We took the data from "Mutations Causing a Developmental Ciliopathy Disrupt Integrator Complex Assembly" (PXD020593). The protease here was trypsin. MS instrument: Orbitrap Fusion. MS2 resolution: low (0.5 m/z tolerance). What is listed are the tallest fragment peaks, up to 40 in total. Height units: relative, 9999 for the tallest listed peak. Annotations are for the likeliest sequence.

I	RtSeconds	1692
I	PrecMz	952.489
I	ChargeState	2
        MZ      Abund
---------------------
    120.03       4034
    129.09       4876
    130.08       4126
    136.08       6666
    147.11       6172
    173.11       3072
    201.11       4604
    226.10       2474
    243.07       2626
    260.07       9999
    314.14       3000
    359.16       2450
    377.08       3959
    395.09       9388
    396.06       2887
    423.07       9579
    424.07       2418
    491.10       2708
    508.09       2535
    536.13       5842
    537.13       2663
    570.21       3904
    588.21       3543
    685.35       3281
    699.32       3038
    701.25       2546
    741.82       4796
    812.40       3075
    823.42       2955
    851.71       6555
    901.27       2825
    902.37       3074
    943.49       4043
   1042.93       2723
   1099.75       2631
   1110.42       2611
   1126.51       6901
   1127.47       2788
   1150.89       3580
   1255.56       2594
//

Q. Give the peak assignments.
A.
imm(F): 120.03
y1-H2O+: 129.09
imm(Y): 136.08
y1+: 147.11
y2-NH3+: 243.07
y2+: 260.07
a4+: 395.09
b4+: 423.07
b4+ isotope: 424.07
a5+: 508.09
b5+: 536.13
b5+ isotope: 537.13
y4+: 570.21
y11++: 685.35
y5+: 699.32
y12++ or b13++: 741.82
y6+: 812.40
y14++: 851.71
prec-H2O++: 943.49
y9+: 1126.51
y9+ isotope: 1127.47
y10+: 1255.56

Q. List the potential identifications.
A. SDGYILEGKELEFYLK 0.99

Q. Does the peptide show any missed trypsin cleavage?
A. 1; cleavage was missed after K9.